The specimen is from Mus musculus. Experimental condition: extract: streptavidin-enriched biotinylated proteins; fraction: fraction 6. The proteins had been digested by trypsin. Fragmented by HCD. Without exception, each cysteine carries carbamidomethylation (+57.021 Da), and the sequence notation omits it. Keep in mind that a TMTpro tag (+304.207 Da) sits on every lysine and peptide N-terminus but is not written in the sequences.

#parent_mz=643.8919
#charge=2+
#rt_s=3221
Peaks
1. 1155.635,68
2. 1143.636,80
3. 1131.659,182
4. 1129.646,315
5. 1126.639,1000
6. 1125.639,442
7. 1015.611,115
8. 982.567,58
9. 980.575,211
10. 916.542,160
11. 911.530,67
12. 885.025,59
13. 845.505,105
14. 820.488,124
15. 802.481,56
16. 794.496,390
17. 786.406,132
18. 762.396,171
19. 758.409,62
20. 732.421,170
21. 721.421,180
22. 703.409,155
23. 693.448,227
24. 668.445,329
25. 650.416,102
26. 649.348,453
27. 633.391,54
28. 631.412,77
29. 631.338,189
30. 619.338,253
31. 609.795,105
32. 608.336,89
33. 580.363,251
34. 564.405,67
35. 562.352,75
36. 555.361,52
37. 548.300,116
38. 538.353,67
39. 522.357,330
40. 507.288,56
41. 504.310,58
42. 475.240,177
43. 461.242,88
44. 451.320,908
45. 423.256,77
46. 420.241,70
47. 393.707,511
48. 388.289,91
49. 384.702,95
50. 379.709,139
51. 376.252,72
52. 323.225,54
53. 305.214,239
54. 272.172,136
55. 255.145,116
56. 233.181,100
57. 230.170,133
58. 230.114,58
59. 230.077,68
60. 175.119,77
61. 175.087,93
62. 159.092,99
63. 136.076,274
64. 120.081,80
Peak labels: 175.12 = y1 | 272.17 = y2 | 555.36 = y5 | 668.45 = y6 | 911.53 = y8 | 376.25 = b1 | 504.31 = b2 | 619.34 = b3 | 732.42 = b4 | 845.51 = b5 | 916.54 = b6 | 1015.61 = b7 | 255.15 = y2-NH3 | 305.21 = intact tag
Candidate: AQDLLAVPR 0.99
Calculated mass: 1285.7679 Da
Error: +1.1 ppm
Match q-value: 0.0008
Protein: E3 ubiquitin-protein ligase LRSAM1 (Lrsam1, Q80ZI6)
Protein positions: 626-634
Organism: Mus musculus
Measured neutral mass: 1285.769 Da
Order taken from the database: none